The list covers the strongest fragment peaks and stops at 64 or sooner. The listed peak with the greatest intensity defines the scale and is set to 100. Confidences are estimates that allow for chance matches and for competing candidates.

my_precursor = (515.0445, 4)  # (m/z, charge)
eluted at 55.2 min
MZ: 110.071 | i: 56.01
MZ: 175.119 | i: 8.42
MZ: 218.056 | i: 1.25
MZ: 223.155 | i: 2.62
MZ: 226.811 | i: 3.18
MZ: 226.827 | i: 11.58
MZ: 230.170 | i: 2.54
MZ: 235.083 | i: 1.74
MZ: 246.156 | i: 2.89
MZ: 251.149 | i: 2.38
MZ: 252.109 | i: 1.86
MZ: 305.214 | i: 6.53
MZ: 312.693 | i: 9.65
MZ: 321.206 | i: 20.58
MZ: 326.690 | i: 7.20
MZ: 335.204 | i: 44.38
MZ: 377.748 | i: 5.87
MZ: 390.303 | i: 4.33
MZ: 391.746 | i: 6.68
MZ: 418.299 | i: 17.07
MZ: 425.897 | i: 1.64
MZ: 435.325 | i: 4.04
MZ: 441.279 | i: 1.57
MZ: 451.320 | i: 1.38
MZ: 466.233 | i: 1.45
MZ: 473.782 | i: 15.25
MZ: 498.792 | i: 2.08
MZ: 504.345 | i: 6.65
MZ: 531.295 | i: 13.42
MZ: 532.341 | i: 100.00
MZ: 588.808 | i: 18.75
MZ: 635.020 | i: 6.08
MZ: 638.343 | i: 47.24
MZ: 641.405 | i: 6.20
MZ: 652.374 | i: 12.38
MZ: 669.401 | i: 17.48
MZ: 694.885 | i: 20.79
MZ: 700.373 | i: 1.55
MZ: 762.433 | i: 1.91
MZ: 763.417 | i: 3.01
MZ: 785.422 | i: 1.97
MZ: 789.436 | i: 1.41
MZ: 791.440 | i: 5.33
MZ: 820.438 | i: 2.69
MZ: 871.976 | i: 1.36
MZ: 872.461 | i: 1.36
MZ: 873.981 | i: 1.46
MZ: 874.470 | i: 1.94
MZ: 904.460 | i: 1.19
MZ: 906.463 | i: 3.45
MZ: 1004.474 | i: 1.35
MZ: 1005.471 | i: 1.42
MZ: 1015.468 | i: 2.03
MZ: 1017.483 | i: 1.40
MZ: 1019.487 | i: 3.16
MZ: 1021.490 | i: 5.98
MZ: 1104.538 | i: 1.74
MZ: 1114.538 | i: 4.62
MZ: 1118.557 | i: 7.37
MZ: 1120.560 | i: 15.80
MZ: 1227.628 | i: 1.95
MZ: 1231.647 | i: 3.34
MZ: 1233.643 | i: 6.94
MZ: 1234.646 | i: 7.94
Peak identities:
y1 +R 175.119
y2 +A 246.156
y5^2 +K[TMTpro]MH 473.782
y6^2 +D 531.295
y7^2 +D 588.808
y8^2 +V 638.343
y8^3 425.897
y9^2 +L 694.885
y10^2 +H 763.417
y11^2 +N 820.438
b1 +[TMTpro]-L 418.299
b2 +N 532.341
b3 +H 669.401
b3^2 335.204
b4^2 +L 391.746
b5^2 +V 441.279
b6^2 +D 498.792
b3-17 652.374
b3-17^2 326.690
a1 390.303
a2 504.345
a3 641.405
internal-HL-28 223.155
internal-HL 251.149
internal-NH 252.109
internal-VDDK[TMTpro] 762.433
Imm-H 110.071
whole tag 305.214
Proposed peptide: [TMTpro]-LNHLVDDK[TMTpro]MHAR [very high, 99%]
Modifications: a TMTpro tag on the N-terminus and a TMTpro tag on K8 | Calculated mass: 2056.1497 Da | Mass error: -0.4 ppm | Explained intensity: 74% | Backbone bonds with an ion: 9 of 11 | Observed mass: 2056.149 Da | Order not shown by the fragments: K8-H10

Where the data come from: The proteins had been digested by trypsin. Spectra from Orbitrap Fusion Lumos.